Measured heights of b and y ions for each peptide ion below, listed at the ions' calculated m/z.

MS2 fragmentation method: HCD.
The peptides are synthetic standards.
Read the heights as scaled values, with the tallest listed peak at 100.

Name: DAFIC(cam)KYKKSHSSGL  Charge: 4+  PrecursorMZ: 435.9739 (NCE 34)
132.102 100 y1
187.071 81 b2
189.123 31 y2
276.155 4 y3
334.140 28 b3
363.187 7 y4
432.224 4 y11³⁺
447.224 4 b4
460.236 4 b11³⁺
469.919 17 y12³⁺
500.246 11 y5
503.769 5 y9²⁺
513.758 4 b8²⁺
518.941 17 y13³⁺
537.265 14 b14³⁺
567.817 14 y10²⁺
587.278 14 y6
621.321 9 b10²⁺
647.832 84 y11²⁺
689.850 10 b11²⁺
704.374 47 y12²⁺
715.373 17 y7
843.468 7 y8
1006.532 10 y9

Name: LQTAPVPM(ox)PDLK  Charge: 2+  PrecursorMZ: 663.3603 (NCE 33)
147.113 8 y1
242.150 75 b2
260.197 14 y2
343.198 29 b3
358.686 4 y6²⁺
375.224 1 y3
414.235 5 b4
456.747 6 y8²⁺
472.277 39 y4
492.265 1 y9²⁺
511.287 1 b5
619.312 3 y5
716.365 100 y6
815.433 4 y7
912.486 71 y8
983.523 13 y9
1066.524 3 b10
1084.571 27 y10
1212.629 1 y11

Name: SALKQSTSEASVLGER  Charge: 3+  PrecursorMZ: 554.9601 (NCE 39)
159.076 30 b2
175.119 47 y1
181.095 3 y3²⁺
237.637 2 y4²⁺
272.160 8 b3
287.171 1 y5²⁺
304.162 4 y2
308.177 1 b6²⁺
361.183 67 y3
400.255 3 b4
466.738 3 b9²⁺
474.267 100 y4
528.314 13 b5
545.772 2 b11²⁺
573.336 32 y5
615.346 8 b6
660.367 72 y6
680.359 3 b14²⁺
696.360 2 y13²⁺
716.394 7 b7
731.405 43 y7
803.426 7 b8
860.447 13 y8
932.468 7 b9
947.479 9 y9
1048.527 2 y10
1135.559 2 y11

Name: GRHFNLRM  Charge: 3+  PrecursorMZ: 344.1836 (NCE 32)
150.058 8 y1
176.098 20 b3²⁺
214.130 100 b2
306.159 18 y2
306.654 8 b5²⁺
351.189 89 b3
419.243 36 y3
498.257 9 b4
533.286 61 y4
612.300 8 b5
680.355 15 y5